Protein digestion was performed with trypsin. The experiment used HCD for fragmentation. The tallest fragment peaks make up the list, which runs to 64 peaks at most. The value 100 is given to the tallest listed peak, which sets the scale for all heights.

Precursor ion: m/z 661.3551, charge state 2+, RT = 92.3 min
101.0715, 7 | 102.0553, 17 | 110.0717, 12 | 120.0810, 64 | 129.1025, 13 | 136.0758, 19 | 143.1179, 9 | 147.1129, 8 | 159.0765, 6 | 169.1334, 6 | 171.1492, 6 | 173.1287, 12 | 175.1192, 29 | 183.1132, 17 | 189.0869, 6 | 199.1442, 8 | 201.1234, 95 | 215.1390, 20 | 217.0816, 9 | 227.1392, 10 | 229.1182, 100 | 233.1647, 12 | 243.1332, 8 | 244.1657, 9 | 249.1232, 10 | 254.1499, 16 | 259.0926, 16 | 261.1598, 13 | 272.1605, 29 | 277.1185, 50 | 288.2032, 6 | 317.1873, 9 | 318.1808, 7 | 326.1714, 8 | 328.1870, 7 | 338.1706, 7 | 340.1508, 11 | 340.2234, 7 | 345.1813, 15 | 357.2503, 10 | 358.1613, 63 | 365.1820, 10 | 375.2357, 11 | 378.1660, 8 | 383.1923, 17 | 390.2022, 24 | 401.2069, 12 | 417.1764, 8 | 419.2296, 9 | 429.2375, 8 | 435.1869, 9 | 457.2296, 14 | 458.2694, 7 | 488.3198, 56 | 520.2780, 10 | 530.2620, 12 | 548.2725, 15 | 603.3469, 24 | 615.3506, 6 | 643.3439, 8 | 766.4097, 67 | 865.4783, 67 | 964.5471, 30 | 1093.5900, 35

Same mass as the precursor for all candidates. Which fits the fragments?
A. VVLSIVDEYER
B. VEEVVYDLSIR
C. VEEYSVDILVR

B - VEEVVYDLSIR.

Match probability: 99%
Interpreted peaks:
| m/z | ion |
|---|---|
| 102.06 | Imm-E |
| 136.08 | Imm-Y |
| 171.15 | internal-VV-CO |
| 175.12 | y1 |
| 199.14 | internal-VV |
| 201.12 | a2 |
| 229.12 | b2 |
| 259.09 | internal-EE |
| 288.20 | y2 |
| 328.19 | internal-EVV |
| 340.15 | b3-H2O |
| 358.16 | b3 |
| 375.24 | y3 |
| 378.17 | internal-VYD |
| 429.24 | a4 |
| 457.23 | b4 |
| 488.32 | y4 |
| 603.35 | y5 |
| 766.41 | y6 |
| 865.48 | y7 |
| 964.55 | y8 |
| 1093.59 | y9 |